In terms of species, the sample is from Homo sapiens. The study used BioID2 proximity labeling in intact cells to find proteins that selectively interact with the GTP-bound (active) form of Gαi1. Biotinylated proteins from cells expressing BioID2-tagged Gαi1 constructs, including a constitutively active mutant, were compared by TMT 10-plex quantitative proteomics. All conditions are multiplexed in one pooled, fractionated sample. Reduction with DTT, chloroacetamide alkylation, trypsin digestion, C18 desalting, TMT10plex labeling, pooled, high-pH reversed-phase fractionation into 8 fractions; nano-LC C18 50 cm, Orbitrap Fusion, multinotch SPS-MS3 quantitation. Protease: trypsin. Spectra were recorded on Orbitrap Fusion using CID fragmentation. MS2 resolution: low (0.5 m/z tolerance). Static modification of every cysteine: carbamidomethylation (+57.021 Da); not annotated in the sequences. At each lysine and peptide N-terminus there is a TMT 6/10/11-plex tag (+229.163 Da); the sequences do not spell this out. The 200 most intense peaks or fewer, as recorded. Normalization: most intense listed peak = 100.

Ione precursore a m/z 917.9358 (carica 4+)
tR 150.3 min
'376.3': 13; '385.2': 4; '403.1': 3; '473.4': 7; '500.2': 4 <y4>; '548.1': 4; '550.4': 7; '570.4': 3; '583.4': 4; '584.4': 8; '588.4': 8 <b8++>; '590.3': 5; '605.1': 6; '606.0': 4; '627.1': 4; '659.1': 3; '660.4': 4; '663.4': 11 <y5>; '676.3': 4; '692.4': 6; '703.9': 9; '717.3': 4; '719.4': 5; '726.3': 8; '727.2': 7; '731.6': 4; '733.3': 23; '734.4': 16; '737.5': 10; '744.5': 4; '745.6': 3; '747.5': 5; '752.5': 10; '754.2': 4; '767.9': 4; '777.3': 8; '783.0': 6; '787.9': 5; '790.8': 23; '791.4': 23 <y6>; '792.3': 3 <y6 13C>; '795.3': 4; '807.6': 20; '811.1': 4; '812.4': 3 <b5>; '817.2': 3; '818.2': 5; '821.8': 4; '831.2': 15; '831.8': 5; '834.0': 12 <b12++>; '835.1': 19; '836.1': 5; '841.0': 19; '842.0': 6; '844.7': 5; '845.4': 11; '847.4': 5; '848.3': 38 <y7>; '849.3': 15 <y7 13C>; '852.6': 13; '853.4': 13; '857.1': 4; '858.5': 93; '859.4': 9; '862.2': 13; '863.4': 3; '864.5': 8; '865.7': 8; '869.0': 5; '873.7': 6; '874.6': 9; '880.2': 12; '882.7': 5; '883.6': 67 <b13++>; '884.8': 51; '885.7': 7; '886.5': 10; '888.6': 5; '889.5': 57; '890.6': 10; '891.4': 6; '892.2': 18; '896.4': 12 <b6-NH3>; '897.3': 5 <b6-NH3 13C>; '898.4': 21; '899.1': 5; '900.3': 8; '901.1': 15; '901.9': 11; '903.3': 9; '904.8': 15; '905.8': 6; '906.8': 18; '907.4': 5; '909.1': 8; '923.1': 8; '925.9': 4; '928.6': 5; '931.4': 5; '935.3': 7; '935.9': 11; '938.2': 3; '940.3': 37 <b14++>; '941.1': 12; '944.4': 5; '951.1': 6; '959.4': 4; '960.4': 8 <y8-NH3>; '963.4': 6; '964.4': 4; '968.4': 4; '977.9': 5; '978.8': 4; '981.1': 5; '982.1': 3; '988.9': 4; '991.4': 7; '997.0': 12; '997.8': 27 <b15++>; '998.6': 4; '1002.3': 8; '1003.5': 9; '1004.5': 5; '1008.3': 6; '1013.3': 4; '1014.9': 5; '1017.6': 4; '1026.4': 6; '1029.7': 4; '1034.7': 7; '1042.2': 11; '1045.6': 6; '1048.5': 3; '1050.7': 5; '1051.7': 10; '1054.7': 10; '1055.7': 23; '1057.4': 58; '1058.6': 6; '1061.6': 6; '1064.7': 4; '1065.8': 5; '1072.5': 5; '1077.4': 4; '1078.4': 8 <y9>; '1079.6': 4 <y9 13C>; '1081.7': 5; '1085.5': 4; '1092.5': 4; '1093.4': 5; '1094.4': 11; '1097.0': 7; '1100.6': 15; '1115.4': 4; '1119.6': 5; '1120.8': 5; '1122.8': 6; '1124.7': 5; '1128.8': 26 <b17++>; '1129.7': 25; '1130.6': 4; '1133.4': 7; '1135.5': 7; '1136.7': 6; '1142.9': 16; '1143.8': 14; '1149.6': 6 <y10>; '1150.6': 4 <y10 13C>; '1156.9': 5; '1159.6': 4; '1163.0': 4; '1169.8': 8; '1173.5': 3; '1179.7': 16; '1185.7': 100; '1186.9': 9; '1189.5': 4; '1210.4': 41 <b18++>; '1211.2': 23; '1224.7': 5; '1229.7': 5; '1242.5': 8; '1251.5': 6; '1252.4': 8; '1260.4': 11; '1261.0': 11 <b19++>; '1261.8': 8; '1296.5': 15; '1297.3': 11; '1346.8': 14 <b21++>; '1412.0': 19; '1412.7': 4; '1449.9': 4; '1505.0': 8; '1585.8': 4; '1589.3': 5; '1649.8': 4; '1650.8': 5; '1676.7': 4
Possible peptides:
1) AEERPTFDYLQSVLDDFYTATEGQYQQQP - 99%
Modified residues: only the fixed ones; Elemental formula: C161[13C]4H239N38[15N]O56; Monoisotopic mass: 3667.7157 Da; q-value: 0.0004; Taxon: Homo sapiens; Neutral mass: 3667.714 Da; Order taken from the database: A1-P5, T6-D8, Y9-S12, D16-F17, Q26-P29